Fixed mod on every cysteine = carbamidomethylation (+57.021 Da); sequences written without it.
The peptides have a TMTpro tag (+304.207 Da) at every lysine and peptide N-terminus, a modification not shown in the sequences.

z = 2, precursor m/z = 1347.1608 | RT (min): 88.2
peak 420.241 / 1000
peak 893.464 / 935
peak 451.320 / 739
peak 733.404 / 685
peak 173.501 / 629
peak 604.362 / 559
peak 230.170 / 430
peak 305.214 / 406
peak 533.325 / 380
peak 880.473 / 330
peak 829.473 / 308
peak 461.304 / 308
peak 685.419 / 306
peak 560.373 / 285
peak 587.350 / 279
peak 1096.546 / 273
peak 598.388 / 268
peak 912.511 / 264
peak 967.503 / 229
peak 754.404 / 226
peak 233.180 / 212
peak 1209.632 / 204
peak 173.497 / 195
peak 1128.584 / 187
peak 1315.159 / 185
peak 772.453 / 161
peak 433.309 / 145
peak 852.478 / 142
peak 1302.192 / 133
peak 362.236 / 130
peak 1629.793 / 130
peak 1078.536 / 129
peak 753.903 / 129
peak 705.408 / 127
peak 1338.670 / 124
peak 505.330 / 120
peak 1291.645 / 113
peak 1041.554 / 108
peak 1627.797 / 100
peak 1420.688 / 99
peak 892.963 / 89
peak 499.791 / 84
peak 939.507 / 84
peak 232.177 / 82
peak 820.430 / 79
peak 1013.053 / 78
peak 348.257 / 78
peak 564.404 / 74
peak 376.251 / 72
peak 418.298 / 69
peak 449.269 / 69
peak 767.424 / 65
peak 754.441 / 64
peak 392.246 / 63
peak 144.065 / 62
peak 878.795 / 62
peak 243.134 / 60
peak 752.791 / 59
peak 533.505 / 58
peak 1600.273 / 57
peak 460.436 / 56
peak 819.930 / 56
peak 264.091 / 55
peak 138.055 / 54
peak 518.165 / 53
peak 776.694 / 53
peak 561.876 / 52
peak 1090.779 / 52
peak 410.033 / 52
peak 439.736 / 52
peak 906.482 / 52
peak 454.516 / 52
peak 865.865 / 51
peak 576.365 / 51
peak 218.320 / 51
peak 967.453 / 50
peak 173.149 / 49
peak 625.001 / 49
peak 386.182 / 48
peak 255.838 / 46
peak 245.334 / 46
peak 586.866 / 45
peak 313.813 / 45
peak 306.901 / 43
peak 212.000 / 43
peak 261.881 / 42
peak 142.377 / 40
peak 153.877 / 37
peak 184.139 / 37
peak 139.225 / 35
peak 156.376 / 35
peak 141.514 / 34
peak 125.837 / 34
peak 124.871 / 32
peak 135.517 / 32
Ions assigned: {"451.320": "y1 +K", "598.388": "y2 +F", "685.419": "y3 +S", "772.453": "y4 +S", "829.473": "y5 +G", "420.241": "b1 +D", "533.325": "b2 +L", "604.362": "b3 +A", "733.404": "b4 +E", "880.473": "b5 +F", "967.503": "b6 +S", "1096.546": "b7 +E", "1209.632": "b8 +L", "1338.670": "b9 +E", "433.309": "y1-H2O", "754.441": "y4-H2O", "912.511": "y6-CH4SO", "1041.554": "y7-CH4SO", "1128.584": "y8-CH4SO", "1291.645": "y9-CH4SO", "1420.688": "y10-CH4SO", "1078.536": "b7-H2O", "392.246": "a1", "505.330": "a2", "576.365": "a3", "705.408": "a4", "852.478": "a5", "939.507": "a6", "1315.159": "precursor-CH4SO²⁺", "243.134": "int EL", "305.214": "tag ion"}
Matches:
#1 DLAEFSELEYSEM[Oxidation]GSSFK (confidence 0.99)
Mods: oxidation on M13; Molecular formula: C107[13C]14H183N21[15N]4O41S; Precursor error: -0.2 ppm; Share of listed intensity explained: 54%; Cleavages seen: 14 of 17; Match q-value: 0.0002; Species: Rattus norvegicus; Measured neutral mass: 2692.307 Da; Order taken from the database: Y10-M13

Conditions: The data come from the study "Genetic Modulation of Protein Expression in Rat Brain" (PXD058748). The material is from Rattus norvegicus. The sample: material: whole brain. Digestion: trypsin. MS2 spectra: HCD, acquired on Orbitrap Fusion.